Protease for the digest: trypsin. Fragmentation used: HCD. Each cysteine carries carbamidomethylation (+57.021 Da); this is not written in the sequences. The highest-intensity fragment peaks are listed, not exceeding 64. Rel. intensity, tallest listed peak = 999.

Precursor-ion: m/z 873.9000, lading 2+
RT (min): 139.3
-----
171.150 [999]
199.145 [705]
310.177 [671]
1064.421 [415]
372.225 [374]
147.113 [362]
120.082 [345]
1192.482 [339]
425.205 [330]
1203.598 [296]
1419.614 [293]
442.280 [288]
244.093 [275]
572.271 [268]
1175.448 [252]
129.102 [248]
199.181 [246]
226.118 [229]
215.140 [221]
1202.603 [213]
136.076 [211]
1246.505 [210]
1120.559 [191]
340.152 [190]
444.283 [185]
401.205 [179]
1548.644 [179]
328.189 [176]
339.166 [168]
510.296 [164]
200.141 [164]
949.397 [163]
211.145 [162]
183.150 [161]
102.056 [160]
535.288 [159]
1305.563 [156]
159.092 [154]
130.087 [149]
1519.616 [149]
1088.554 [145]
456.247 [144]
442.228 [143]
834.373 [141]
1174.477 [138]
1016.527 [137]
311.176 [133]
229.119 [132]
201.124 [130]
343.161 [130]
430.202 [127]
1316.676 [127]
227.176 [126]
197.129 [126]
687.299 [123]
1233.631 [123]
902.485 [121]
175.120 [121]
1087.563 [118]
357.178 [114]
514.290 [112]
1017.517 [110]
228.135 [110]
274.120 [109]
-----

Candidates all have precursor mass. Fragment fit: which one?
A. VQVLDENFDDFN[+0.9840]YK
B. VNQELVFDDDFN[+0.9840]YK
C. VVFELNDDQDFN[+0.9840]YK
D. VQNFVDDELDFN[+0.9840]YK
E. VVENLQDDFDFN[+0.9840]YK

Result: E, VVENLQDDFDFN[+0.9840]YK.

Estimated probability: 0.99
Assignments: a2 at 171.15, b2 at 199.15, y2 at 310.18, y8 at 1064.42, y1 at 147.11, imm F at 120.08, y9 at 1192.48, y3 at 425.21, y11 at 1419.61, int. EN at 244.09, y4 at 572.27, y9-17 at 1175.45, y1-18 at 129.10, imm Y at 136.08, y12 at 1548.64, b3 at 328.19, int. ENL-18 at 339.17, int. NL-28 at 200.14, y7 at 949.40, imm E at 102.06, y10 at 1305.56, y1-17 at 130.09, int. VENL at 456.25, b4 at 442.23, y6 at 834.37, y9-18 at 1174.48, int. VE at 229.12, int. VE-28 at 201.12, int. VEN at 343.16, y5 at 687.30, int. ENL at 357.18, int. NL at 228.14